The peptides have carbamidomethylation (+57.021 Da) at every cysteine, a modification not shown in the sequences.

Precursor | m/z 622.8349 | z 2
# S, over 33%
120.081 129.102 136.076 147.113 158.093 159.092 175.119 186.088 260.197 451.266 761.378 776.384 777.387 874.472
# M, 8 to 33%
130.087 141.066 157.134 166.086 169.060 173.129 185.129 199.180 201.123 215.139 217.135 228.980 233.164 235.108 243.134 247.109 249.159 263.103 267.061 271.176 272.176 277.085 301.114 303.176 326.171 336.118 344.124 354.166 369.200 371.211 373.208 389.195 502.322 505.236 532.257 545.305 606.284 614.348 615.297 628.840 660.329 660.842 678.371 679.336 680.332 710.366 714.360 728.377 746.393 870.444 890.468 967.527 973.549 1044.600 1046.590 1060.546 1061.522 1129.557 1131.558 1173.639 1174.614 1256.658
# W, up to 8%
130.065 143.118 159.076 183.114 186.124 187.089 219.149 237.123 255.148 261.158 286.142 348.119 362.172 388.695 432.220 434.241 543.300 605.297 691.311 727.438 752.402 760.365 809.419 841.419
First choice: IAWLTDIEQR
Match probability: 0.99
Molecular formula: C56H89N15O17
Calculated mass: 1243.6561 Da
Mass error: -0.7 ppm
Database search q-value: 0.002
Neutral mass: 1243.655 Da
Peptide ends: one end was not made by the enzyme
Order taken from the database: I1-A2
Marked peaks:
m/z 157.134: a2
m/z 158.093: y1-17
m/z 159.092: immonium W
m/z 175.119: y1
m/z 185.129: b2
m/z 303.176: y2
m/z 371.211: b3
m/z 432.220: y3
m/z 545.305: y4
m/z 660.329: y5
m/z 761.378: y6
m/z 874.472: y7
m/z 1060.546: y8

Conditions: Experimental condition: organism: Metallosphaera javensis and Candidatus Micrarchaeota ARM-1; material: whole cells; treatment: co-culture with symbiont ARM-1. Digestion protease: trypsin. Precursors were fragmented using HCD; instrument: Orbitrap Exploris 480.